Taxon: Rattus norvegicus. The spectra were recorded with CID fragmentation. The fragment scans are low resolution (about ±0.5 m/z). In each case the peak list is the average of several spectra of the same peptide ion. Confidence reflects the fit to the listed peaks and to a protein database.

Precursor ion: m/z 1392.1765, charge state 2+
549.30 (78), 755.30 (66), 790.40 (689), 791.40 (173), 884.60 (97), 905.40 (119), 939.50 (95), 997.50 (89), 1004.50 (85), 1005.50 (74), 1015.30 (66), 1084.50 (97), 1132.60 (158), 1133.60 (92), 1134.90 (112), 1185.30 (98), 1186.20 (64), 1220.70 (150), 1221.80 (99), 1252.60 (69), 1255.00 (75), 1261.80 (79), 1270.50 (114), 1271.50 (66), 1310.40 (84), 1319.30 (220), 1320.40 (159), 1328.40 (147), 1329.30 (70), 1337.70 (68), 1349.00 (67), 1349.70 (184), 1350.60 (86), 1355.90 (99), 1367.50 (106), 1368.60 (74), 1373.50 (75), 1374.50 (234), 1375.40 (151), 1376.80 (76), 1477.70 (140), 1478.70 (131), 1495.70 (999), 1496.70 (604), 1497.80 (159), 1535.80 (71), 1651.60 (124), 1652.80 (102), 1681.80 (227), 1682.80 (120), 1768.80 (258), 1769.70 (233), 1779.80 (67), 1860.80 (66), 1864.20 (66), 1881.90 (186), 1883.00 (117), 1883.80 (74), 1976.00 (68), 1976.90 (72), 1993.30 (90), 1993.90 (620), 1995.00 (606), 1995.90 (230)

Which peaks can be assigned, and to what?
549.30 → y(4)
755.30 → b(8)-H2O
790.40 → y(7)
791.40 → y(7)+i
905.40 → y(8)
997.50 → b(10)-H2O or b(18)^2
1004.50 → y(9)
1015.30 → b(10)
1084.50 → b(11)-H2O
1132.60 → y(10)
1133.60 → y(10)+i
1185.30 → y(20)^2
1220.70 → y(21)^2
1261.80 → y(11)
1270.50 → b(12)-H2O
1319.30 → b(24)^2
1477.70 → y(13)-H2O
1495.70 → y(13)
1496.70 → y(13)+i
1651.60 → b(15)
1681.80 → y(14)
1682.80 → y(14)+i
1768.80 → y(15)
1769.70 → y(15)+i
1779.80 → b(16)
1860.80 → b(17)-H2O
1881.90 → y(16)
1883.00 → y(16)+i
1976.00 → b(18)-H2O
1993.90 → b(18)
1995.00 → b(18)+i

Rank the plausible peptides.
  SGAQATWAELSWPHEKVDGALC[Carbamidomethyl]LEK - 99%

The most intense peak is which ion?
The peak at m/z 1495.70 comes from y(13), that is, the last 13 residues (PHEKVDGALCLEK), charge 1+.

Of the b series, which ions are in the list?
b10, b15, b16, b18 and b24.

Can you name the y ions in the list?
y4, y7, y8, y9, y10, y11, y13, y14, y15, y16, y20 and y21.

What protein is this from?
Hemopexin (Hpx, P20059), residues 385 to 409.